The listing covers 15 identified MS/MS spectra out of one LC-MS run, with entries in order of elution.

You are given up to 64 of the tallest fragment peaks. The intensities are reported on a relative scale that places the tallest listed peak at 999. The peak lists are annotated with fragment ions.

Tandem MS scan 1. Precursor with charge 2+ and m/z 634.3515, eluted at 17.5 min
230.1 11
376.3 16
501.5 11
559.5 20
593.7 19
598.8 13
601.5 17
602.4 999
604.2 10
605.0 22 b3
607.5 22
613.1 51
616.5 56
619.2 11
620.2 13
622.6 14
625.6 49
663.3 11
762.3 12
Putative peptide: (tmt)-M(ox)EVASEK(tmt) (prob. 90%)
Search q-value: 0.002
Order taken from the database: M1-V3, A4-K7

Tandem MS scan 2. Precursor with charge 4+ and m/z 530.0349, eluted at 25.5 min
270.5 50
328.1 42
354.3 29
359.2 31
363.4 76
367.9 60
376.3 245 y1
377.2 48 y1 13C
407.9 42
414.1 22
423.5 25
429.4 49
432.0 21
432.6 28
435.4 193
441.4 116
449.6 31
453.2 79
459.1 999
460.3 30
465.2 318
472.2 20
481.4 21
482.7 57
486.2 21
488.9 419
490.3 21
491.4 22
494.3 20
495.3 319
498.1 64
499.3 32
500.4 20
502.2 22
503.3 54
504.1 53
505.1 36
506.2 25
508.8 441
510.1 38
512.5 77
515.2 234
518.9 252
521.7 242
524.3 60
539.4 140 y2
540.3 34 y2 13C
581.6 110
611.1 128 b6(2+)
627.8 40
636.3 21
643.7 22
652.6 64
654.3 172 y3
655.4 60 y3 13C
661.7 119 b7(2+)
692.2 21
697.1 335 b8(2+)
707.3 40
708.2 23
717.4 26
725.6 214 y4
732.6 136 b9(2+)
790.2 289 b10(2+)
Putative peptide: (tmt)-QM(ox)NDEK(tmt)TAADYK(tmt) (prob. 99%)
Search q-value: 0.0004
Order taken from the database: Q1-K6

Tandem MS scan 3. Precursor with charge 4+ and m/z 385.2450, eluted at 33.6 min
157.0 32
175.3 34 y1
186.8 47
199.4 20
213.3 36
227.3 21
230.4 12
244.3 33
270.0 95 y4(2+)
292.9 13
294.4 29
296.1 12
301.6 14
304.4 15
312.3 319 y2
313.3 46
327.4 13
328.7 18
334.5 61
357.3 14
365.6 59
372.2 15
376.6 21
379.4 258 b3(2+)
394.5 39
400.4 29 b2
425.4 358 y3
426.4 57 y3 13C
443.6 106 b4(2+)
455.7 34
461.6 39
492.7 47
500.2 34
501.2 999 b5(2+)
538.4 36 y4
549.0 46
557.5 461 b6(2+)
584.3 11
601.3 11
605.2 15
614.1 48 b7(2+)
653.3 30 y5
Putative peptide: (tmt)-GIK(tmt)QDLIHR (prob. 99%)
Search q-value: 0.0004
Order taken from the database: G1-I2

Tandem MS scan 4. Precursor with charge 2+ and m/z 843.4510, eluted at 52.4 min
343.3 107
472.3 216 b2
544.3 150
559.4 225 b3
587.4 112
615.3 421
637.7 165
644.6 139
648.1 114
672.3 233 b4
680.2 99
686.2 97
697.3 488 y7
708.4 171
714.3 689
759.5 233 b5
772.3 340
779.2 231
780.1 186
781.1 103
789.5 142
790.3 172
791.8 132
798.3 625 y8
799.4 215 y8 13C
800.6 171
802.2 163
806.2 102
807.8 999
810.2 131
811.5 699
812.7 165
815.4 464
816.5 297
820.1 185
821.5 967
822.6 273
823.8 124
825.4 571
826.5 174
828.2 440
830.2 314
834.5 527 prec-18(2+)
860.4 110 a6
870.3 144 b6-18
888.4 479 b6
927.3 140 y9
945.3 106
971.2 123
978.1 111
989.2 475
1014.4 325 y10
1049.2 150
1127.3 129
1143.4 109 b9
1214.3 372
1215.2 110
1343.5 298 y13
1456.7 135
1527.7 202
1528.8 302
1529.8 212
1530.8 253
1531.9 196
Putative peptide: (tmt)-LESLSETPGPSSPR (prob. 99%)
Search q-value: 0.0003
Order taken from the database: P8-G9, P10-R14

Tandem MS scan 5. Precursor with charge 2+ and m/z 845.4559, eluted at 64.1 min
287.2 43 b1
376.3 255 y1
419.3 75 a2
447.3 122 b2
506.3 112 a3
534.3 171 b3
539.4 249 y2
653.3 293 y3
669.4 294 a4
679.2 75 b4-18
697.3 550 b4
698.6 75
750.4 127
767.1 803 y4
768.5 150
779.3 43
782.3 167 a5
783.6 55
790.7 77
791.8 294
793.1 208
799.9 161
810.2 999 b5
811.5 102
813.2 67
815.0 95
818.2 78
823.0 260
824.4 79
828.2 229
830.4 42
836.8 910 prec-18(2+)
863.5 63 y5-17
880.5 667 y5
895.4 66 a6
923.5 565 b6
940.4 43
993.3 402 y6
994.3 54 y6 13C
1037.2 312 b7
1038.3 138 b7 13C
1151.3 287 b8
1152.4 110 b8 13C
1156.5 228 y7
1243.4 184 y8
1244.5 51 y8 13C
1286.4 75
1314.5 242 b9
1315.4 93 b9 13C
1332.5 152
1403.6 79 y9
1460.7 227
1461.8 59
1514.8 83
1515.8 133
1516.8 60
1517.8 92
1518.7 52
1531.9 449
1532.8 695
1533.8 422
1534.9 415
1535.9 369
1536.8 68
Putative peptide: (tmt)-GC(cam)SYLLNNYK(tmt) (prob. 99%)
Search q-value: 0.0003
Order taken from the database: none

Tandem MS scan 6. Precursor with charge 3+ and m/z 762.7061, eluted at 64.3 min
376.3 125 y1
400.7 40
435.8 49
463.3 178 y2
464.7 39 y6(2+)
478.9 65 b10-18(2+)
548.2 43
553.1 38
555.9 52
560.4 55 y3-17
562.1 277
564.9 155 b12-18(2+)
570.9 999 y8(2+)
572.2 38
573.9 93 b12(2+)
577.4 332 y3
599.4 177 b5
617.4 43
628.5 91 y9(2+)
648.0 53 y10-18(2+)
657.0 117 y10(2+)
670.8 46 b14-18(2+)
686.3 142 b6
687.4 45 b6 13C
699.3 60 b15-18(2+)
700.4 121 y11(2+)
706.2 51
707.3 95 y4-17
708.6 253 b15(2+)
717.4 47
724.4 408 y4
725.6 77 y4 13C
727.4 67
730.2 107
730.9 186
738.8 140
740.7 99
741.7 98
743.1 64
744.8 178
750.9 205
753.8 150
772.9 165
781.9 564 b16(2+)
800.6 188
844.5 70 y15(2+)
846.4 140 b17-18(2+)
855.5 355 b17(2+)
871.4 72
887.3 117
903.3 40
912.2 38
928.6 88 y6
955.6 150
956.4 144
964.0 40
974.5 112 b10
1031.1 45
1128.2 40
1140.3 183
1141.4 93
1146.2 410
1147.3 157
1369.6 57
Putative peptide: (tmt)-SGPGASGGSSGDPDGFFNSK(tmt) (prob. 99%)
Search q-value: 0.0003
Order taken from the database: S1-A5, G7-S9, P13-D14

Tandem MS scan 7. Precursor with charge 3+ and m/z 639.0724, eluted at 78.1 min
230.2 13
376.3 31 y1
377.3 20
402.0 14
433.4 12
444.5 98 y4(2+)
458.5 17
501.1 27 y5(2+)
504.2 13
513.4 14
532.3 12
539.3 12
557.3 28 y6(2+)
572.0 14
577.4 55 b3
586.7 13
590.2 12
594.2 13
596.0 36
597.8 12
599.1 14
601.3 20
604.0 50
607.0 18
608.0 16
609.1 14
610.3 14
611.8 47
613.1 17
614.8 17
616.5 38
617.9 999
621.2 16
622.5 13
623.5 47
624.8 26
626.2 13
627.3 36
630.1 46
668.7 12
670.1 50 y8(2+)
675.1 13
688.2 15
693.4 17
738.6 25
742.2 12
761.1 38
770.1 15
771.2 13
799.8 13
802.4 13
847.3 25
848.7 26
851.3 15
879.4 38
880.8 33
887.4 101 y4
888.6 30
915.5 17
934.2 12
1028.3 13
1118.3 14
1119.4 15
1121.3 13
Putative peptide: (tmt)-SLM(ox)PQIIPGK(tmt)K(tmt) (prob. 99%)
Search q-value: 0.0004
Order taken from the database: S1-M3, P4-Q5, P8-K10

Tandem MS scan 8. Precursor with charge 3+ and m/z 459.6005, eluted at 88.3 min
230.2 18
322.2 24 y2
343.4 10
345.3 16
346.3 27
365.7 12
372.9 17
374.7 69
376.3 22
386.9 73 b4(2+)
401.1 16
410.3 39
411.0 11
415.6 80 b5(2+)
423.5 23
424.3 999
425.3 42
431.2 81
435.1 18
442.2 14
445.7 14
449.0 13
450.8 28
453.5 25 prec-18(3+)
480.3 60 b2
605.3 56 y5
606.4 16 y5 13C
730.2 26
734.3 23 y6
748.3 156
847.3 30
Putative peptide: (tmt)-LHYEGLIFR (prob. 90%)
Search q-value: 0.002
Order taken from the database: L1-H2, F8-R9

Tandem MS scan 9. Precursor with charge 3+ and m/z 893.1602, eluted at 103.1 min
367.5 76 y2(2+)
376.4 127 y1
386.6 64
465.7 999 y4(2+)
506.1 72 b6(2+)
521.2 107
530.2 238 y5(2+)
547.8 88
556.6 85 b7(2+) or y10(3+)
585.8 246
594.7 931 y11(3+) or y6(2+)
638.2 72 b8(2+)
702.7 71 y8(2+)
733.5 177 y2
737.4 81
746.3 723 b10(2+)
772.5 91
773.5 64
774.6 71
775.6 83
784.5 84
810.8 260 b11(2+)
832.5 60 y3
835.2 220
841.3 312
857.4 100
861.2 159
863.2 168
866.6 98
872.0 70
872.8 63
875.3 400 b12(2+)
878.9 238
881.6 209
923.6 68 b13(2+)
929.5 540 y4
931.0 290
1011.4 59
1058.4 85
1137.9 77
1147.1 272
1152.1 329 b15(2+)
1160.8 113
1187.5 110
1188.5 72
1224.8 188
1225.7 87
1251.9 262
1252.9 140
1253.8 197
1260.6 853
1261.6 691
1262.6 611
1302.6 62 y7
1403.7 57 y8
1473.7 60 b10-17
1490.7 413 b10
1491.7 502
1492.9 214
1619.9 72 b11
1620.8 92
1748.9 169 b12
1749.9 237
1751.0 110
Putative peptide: (tmt)-RGFC(cam)FITYTDEEPVK(tmt)K(tmt) (prob. 99%)
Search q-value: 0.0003
Order taken from the database: R1-I6, T7-Y8

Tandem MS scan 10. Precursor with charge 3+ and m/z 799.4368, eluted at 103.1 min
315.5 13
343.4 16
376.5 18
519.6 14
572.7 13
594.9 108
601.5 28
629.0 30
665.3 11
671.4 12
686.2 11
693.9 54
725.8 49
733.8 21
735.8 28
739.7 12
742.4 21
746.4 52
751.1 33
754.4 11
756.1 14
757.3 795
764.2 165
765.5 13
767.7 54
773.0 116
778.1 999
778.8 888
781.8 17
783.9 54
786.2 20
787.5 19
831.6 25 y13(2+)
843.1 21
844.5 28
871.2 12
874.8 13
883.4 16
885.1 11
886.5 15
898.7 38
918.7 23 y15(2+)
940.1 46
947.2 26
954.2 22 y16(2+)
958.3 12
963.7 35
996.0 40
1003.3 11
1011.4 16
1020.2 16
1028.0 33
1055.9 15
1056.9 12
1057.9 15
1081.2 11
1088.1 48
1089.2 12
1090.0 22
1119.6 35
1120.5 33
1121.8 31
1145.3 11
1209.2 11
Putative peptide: (tmt)-IM(ox)ASSPDM(ox)DLATVSALRK(tmt) (prob. 90%)
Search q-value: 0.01
Order taken from the database: I1-M2, P6-K18

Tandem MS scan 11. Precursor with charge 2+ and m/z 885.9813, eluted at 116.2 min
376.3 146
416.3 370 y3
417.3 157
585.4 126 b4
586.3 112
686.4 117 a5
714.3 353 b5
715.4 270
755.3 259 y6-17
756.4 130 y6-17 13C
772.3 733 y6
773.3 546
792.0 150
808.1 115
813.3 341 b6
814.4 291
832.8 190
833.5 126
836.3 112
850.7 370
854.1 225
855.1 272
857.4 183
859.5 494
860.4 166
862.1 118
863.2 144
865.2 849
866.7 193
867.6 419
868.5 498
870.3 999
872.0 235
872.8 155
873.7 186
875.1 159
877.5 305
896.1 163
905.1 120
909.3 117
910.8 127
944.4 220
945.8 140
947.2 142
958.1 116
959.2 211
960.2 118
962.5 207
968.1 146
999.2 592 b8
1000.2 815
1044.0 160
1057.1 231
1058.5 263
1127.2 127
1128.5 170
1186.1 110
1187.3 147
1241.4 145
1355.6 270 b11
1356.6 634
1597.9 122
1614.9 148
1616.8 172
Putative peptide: (tmt)-GGLQEVADQLDLQR (prob. 90%)
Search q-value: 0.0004
Order taken from the database: G1-Q4, A7-D8, Q9-D11, L12-R14

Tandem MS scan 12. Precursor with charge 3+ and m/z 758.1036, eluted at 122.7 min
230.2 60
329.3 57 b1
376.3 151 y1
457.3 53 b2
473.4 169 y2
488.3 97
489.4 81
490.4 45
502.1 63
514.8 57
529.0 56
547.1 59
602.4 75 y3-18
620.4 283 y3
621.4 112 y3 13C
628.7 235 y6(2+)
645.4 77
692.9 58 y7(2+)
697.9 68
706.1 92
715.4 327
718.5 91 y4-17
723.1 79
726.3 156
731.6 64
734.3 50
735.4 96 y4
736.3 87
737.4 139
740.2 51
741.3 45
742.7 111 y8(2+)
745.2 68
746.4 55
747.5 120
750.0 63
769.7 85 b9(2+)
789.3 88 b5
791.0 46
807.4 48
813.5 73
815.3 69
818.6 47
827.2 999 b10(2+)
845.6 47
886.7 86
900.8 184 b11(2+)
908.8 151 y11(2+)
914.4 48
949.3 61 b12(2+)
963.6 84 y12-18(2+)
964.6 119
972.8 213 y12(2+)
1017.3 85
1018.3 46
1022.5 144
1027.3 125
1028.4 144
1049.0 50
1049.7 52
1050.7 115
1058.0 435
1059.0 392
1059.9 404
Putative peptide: (tmt)-VQGFQVEYK(tmt)DFPK(tmt) (prob. 99%)
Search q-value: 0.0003
Order taken from the database: G3-Q5, Y8-K9

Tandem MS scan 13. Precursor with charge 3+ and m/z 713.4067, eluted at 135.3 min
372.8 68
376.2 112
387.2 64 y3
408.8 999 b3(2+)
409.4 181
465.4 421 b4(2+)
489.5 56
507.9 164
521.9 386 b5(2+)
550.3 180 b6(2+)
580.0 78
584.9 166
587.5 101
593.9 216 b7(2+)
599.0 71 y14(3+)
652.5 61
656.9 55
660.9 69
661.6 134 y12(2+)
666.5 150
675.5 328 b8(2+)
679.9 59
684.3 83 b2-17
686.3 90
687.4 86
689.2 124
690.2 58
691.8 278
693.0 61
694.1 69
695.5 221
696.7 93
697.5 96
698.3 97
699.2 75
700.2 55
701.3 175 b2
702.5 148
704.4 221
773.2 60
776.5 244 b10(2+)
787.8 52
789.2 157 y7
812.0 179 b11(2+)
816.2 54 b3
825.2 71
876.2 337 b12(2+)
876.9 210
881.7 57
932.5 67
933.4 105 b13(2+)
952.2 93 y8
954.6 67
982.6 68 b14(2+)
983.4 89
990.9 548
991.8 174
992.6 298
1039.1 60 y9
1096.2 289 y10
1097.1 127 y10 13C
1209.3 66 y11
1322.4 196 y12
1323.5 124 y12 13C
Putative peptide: (tmt)-NK(tmt)DLIGSYAMAELVR (prob. 99%)
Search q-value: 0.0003
Order taken from the database: A9-M10

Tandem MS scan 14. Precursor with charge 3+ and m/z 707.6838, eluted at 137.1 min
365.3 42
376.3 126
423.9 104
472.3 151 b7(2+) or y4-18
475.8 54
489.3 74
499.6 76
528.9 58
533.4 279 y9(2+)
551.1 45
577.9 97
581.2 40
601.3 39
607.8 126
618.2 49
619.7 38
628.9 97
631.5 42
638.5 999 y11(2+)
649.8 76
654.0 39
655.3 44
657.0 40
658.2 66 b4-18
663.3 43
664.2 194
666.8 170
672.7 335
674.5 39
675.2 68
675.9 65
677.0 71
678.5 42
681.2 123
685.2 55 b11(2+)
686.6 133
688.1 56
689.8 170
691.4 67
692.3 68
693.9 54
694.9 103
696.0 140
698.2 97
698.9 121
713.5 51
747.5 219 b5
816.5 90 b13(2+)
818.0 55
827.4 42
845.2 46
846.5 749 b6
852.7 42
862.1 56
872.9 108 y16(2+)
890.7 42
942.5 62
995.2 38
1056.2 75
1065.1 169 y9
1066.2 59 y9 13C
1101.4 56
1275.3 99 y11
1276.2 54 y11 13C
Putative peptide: (tmt)-FDPSAVPLPDTDM(ox)DSLR (prob. 90%)
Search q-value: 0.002
Order taken from the database: D2-A5, P7-L8, P9-T11, D12-M13, D14-R17

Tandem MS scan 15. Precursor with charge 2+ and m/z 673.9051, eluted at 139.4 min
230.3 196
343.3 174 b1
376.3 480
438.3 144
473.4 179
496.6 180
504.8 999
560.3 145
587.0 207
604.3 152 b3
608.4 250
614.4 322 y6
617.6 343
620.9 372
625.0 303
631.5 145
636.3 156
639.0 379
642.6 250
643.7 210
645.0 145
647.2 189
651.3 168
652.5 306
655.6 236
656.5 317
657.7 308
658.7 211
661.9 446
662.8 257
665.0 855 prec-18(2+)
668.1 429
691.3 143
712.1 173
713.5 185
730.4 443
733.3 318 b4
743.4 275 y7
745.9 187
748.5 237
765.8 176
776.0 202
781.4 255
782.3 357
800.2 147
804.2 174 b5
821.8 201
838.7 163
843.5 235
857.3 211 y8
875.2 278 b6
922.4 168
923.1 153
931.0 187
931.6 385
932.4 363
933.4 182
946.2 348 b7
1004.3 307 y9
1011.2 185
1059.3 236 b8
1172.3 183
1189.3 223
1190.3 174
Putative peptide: (tmt)-LFNEAAAIIR (prob. 99%)
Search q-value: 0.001
Order taken from the database: I9-R10

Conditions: The sample comes from Homo sapiens. Conditions of this sample: run type: fraction series; material: hiPSC-derived pancreatic endocrine cells and adult pancreatic islets (mixed in TMT pool); extract: basic pH reversed-phase peptide fraction. The peptides come from proteins digested with trypsin. Tandem mass spectra were obtained on Orbitrap Fusion by means of CID fragmentation. MS2 resolution: low (0.5 m/z tolerance).